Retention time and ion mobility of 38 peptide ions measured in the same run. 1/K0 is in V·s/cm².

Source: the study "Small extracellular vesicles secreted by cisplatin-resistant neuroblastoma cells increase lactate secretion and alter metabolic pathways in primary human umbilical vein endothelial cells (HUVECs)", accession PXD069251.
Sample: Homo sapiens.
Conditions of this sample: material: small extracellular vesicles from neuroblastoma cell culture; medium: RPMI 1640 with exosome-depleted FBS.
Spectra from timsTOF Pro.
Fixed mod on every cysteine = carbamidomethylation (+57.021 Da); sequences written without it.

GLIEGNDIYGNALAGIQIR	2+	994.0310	47.3	1.162
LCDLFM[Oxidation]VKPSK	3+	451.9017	26.5	0.778
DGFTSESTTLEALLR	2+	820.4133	50.2	1.058
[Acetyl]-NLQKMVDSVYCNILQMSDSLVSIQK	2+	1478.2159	48.6	1.392
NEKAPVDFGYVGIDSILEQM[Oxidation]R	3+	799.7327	45.8	1.046
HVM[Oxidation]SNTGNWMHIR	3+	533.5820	17.4	0.825
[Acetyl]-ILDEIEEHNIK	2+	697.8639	37.6	0.999
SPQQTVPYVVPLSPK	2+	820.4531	35.3	1.055
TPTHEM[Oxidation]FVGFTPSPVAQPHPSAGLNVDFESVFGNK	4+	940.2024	46.1	0.952
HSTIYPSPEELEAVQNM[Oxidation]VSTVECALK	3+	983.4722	49.7	1.060
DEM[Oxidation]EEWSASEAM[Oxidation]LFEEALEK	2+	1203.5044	52.6	1.219
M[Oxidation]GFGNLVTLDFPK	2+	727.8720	47.0	1.027
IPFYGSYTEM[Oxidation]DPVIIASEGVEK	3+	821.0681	46.1	1.050
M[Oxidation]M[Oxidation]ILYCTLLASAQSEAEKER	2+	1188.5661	40.8	1.342
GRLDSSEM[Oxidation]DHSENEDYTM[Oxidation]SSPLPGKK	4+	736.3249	15.4	0.936
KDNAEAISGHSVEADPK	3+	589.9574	11.2	0.899
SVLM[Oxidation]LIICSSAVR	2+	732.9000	47.4	1.004
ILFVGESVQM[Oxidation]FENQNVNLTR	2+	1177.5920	46.0	1.247
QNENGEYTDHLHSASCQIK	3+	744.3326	15.1	0.942
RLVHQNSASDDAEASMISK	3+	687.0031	14.3	0.894
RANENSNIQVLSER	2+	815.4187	16.6	1.018
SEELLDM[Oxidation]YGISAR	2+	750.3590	34.0	1.013
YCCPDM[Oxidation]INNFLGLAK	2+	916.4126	42.4	1.106
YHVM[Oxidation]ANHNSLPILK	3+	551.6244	20.6	0.819
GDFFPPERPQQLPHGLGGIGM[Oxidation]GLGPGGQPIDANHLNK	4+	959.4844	37.9	1.059
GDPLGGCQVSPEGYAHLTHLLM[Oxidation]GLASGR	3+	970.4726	47.5	1.187
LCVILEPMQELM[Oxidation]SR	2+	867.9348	45.4	1.094
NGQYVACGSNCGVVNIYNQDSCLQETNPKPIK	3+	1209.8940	31.4	1.093
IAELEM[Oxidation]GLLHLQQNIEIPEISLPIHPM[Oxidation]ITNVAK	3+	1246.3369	55.2	1.276
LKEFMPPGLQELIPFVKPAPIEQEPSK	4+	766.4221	52.3	1.005
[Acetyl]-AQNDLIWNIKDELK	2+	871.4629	41.9	1.155
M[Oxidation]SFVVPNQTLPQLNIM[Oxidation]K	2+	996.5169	41.5	1.165
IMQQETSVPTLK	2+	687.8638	37.0	0.981
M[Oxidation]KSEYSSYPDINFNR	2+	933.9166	26.2	1.111
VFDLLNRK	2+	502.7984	25.0	0.850
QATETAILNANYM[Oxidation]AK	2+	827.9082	25.5	1.049
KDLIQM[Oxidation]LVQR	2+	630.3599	31.0	0.937
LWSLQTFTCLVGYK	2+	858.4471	55.3	1.077